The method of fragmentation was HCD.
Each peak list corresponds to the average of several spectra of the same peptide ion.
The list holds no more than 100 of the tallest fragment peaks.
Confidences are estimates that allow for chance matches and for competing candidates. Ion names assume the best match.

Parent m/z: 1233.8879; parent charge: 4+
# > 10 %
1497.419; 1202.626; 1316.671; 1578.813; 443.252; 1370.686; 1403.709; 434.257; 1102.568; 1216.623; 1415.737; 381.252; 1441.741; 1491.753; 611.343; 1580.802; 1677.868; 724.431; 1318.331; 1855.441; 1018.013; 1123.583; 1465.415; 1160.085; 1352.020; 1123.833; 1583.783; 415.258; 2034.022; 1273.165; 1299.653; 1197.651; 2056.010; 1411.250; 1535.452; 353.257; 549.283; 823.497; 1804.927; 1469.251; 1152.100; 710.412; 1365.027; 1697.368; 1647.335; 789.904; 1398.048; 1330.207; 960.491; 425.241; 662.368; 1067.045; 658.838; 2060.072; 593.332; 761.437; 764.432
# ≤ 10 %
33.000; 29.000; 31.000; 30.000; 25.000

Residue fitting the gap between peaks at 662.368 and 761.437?
A difference of 99.069 is observed; it matches valine (V), residue mass 99.068.

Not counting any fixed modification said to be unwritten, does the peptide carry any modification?
Nope.

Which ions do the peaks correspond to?
internal PAIV (381.25); a4 (415.26); b4-H2O (425.24); y3 (434.26); b4 (443.25); y4 (549.28); b6-H2O (593.33); b6 (611.34); y11²⁺ (658.84); y5 (662.37); b7 (724.43); y6 (761.44); y13²⁺ (789.90); b8 (823.50); y16²⁺ (960.49); y18²⁺ (1067.05); y19²⁺ (1102.57); y20²⁺ (1160.09); y10 (1202.63); y21²⁺ (1216.62); y22²⁺ (1273.17); y11-NH3 (1299.65); y11 (1316.67); y37³⁺ (1370.69); y38³⁺ (1403.71); y24²⁺ (1411.25); y12 (1415.74); y13 (1578.81); y28²⁺ (1647.34); y14 (1677.87); y17 (2034.02)

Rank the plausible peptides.
SLELPAIVGTGSVTSQVKNDDYLILDAVNNQVYVNPTNEVIDKMR
Confidence: 99%